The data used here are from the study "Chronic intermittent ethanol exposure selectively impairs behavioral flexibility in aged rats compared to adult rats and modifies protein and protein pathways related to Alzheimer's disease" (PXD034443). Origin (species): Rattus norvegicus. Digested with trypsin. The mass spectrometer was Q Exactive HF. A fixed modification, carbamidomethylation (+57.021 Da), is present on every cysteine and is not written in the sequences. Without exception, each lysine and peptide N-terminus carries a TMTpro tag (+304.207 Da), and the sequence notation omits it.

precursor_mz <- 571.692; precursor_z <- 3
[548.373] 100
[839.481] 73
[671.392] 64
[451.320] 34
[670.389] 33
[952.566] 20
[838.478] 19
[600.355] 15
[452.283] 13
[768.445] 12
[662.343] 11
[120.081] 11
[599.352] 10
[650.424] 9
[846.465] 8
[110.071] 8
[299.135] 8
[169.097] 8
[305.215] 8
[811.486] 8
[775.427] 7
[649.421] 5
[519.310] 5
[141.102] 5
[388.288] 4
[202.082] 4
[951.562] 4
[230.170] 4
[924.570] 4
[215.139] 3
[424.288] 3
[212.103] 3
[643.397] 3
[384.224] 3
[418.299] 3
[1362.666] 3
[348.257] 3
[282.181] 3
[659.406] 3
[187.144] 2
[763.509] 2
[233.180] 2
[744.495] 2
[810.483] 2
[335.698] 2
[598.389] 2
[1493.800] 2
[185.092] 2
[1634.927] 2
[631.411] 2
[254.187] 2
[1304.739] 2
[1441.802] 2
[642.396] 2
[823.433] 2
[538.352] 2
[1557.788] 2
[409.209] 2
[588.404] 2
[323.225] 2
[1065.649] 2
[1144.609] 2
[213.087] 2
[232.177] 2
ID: FFAPAILTPK - very high, 99%
PTMs: only the fixed ones
Molecular formula: C72[13C]14H135N13[15N]4O18
Bonds covered: 8 of 9
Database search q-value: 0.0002
Protein: RAS protein activator like 1 (Rasal1, D3ZHY9)
Residues: 472-481
Measured neutral mass: 1712.054 Da
Order taken from the database: P4-A5
Ion assignments:
120.081 immonium F
141.102 AP-CO internal
169.097 AP internal
187.144 LT-CO internal
215.139 LT internal
282.181 PAI internal
305.215 intact tag
424.288 a1
451.320 y1
452.283 b1
548.373 y2
599.352 b2
631.411 y3-H2O
642.396 a3
649.421 y3
670.389 b3
744.495 y4-H2O
810.483 a5
838.478 b5
951.562 b6